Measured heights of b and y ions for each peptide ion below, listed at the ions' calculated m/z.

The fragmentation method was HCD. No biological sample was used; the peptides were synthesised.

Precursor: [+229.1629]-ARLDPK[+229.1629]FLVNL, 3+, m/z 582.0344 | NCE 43
343.213=100.0 [b4++]
229.158=11.0 [b2++]
685.419=10.0 [b4]
643.903=4.0 [b7++]
132.102=3.0 [y1]
246.145=3.0 [y2]
570.369=3.0 [b6++]
644.397=3.0 [y9++]
700.445=3.0 [b8++]
285.700=2.0 [b3++]
301.207=2.0 [b1]
457.308=2.0 [b2]
1059.676=2.0 [y7]

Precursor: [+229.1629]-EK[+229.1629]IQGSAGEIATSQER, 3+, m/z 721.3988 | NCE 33
679.888=100.0 [b9++]
479.310=50.0 [b4++]
736.430=50.0 [b10++]
175.119=37.0 [y1]
551.337=37.0 [b6++]
586.856=37.0 [b7++]
771.948=33.0 [b11++]
691.337=30.0 [y6]
415.281=26.0 [b3++]
804.421=20.0 [y7]
507.821=19.0 [b5++]
615.366=19.0 [b8++]
358.739=18.0 [b2++]
990.485=16.0 [y9]
620.300=14.0 [y5]
994.539=12.0 [b15++]
1205.576=11.0 [y12]
822.472=10.0 [b12++]
902.492=8.0 [y15++]
359.213=7.0 [b1]
519.252=7.0 [y4]
1061.522=6.0 [y10]
304.162=3.0 [y2]
829.555=3.0 [b3]
865.988=3.0 [b13++]
1148.554=3.0 [y11]
1333.634=3.0 [y13]
432.220=2.0 [y3]
930.017=2.0 [b14++]
957.613=1.0 [b4]
1014.635=1.0 [b5]

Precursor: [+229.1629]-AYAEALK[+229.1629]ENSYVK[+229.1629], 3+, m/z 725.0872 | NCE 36
376.276=100.0 [y1]
301.207=66.7 [b1]
664.350=55.6 [b4]
755.456=55.6 [y9++]
937.027=55.6 [y12++]
464.271=44.4 [b2]
603.368=44.4 [b7++]
667.890=44.4 [b8++]
735.387=44.4 [b5]
839.482=44.4 [y5]
849.959=44.4 [b11++]
855.496=44.4 [y11++]
899.493=44.4 [b12++]
475.344=33.3 [y2]
768.427=33.3 [b10++]
968.525=33.3 [y6]
535.308=22.2 [b3]
638.407=22.2 [y3]
663.395=22.2 [y7++]
719.937=22.2 [y8++]
819.977=22.2 [y10++]
848.472=22.2 [b6]

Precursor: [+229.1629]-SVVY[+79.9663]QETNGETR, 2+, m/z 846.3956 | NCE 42
317.202=100.0 [b1]
515.339=90.0 [b3]
416.271=89.0 [b2]
276.167=88.0 [y2]
175.119=74.0 [y1]
677.321=42.0 [y6]
758.369=28.0 [b4]
462.231=26.0 [y4]
886.427=18.0 [b5]
576.274=14.0 [y5]
934.422=11.0 [y8]
1517.672=9.0 [b11]
405.209=8.0 [y3]
1015.470=8.0 [b6]
1177.452=7.0 [y9]
1276.521=6.0 [y10]

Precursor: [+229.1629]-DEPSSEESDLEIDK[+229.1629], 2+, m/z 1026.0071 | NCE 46
345.197=100.0 [b1]
376.276=61.0 [y1]
474.240=45.0 [b2]
491.303=14.0 [y2]
604.387=9.0 [y3]
658.325=8.0 [b4]
1205.501=8.0 [b9]
745.357=7.0 [b5]
571.292=6.0 [b3]
874.399=6.0 [b6]
733.429=4.0 [y4]
1003.442=4.0 [b7]
1048.572=1.0 [y7]

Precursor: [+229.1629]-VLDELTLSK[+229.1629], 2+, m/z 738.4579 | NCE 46
557.350=100.0 [b3]
329.239=77.0 [b1]
686.392=58.0 [b4]
463.308=33.0 [y2]
376.276=27.0 [y1]
442.323=23.0 [b2]
799.476=17.0 [b5]
576.392=15.0 [y3]
677.440=15.0 [y4]
900.524=8.0 [b6]
790.524=5.0 [y5]
919.566=5.0 [y6]
1034.593=2.0 [y7]
1147.677=2.0 [y8]

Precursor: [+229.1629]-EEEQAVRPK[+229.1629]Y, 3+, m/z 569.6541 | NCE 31
636.392=100.0 [y3]
545.832=77.0 [y7++]
536.285=56.0 [b7++]
617.298=47.0 [b3]
816.394=37.0 [b5]
610.353=31.0 [y8++]
674.875=26.0 [y9++]
745.357=24.0 [b4]
488.255=20.0 [b2]
318.700=11.0 [y3++]
359.213=11.0 [b1]
915.462=9.0 [b6]
481.803=7.0 [y6++]
539.339=7.0 [y2]
396.750=5.0 [y4++]
446.284=5.0 [y5++]
182.081=3.0 [y1]

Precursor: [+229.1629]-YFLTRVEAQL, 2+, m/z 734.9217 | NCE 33
669.374=100.0 [b9++]
569.827=72.0 [b7++]
393.234=71.0 [b1]
1076.610=45.0 [y9]
653.386=35.0 [b3]
455.771=26.0 [b5++]
540.302=26.0 [b2]
816.457=24.0 [y7]
605.345=20.0 [b8++]
929.541=20.0 [y8]
260.160=14.0 [y2]
754.434=12.0 [b4]
505.305=11.0 [b6++]
715.410=9.0 [y6]
331.198=7.0 [y3]
1209.683=5.0 [b8]
1138.646=4.0 [b7]
132.102=3.0 [y1]

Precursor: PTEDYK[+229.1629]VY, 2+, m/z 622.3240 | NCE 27
1045.540=100.0 [y6]
482.253=87.0 [b6++]
1146.588=83.0 [y7]
531.787=78.0 [b7++]
916.498=71.0 [y5]
801.471=56.0 [y4]
638.407=50.0 [y3]
199.108=33.0 [b2]
443.177=32.0 [b4]
182.081=11.0 [y1]
328.150=9.0 [b3]
606.241=9.0 [b5]
523.274=6.0 [y6++]
281.150=4.0 [y2]

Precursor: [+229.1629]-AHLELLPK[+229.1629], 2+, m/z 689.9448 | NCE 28
473.328=100.0 [y2]
906.561=41.0 [b6]
680.393=39.0 [b4]
376.276=33.0 [y1]
301.207=32.0 [b1]
793.477=27.0 [b5]
438.266=24.0 [b2]
699.497=22.0 [y4]
551.350=20.0 [b3]
586.413=20.0 [y3]
828.539=19.0 [y5]
539.845=16.0 [y7++]
1078.682=13.0 [y7]
941.623=12.0 [y6]
397.242=4.0 [b5++]

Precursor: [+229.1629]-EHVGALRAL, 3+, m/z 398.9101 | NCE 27
600.383=100.0 [y6]
496.272=93.0 [b2]
248.639=31.0 [b2++]
359.213=18.0 [b1]
543.361=14.0 [y5]
699.451=10.0 [y7]
326.684=8.0 [b4++]
472.324=7.0 [y4]
298.174=6.0 [b3++]
350.229=3.0 [y7++]
362.203=3.0 [b5++]
132.102=1.0 [y1]
418.759=1.0 [y8++]

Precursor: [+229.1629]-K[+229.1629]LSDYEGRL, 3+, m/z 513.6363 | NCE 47
451.789=100.0 [b4++]
345.224=30.0 [y3]
637.330=24.0 [y5]
294.218=17.0 [b1++]
394.276=9.0 [b3++]
533.321=8.0 [b5++]
839.389=8.0 [y7]
132.102=7.0 [y1]
350.760=6.0 [b2++]
626.353=6.0 [b7++]
288.203=4.0 [y2]
474.267=4.0 [y4]
597.842=4.0 [b6++]
587.428=3.0 [b1]
902.571=3.0 [b4]
952.473=3.0 [y8]
752.357=2.0 [y6]

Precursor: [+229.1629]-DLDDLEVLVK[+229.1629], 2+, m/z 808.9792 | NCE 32
688.335=100.0 [b4]
376.276=87.0 [y1]
930.462=68.0 [b6]
573.308=64.0 [b3]
1029.530=55.0 [b7]
929.623=49.0 [y6]
588.428=47.0 [y3]
1142.614=44.0 [b8]
475.344=43.0 [y2]
345.197=42.0 [b1]
687.497=33.0 [y4]
1044.650=31.0 [y7]
801.419=26.0 [b5]
1241.683=25.0 [b9]
816.539=22.0 [y5]
458.281=16.0 [b2]
1272.761=12.0 [y9]
1159.677=11.0 [y8]

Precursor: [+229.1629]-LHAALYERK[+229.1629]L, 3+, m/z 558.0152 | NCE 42
276.179=100.0 [b3++]
311.697=95.4 [b4++]
665.396=88.4 [y9++]
343.254=86.0 [b1]
480.313=86.0 [b2]
240.660=81.4 [b2++]
622.387=76.8 [b4]
551.350=51.2 [b3]
489.360=48.8 [y2]
323.234=27.9 [y3++]
596.866=27.9 [y8++]
735.471=27.9 [b5]
368.239=23.3 [b5++]
1192.725=23.3 [y8]
1121.688=18.6 [y7]
561.348=16.3 [y7++]
132.102=14.0 [y1]
937.567=11.6 [y5]
592.343=9.3 [b8++]
645.461=9.3 [y3]
1050.651=9.3 [y6]
774.503=7.0 [y4]
898.535=7.0 [b6]
387.755=4.7 [y4++]
469.287=4.7 [y5++]
525.829=4.7 [y6++]
1027.577=4.7 [b7]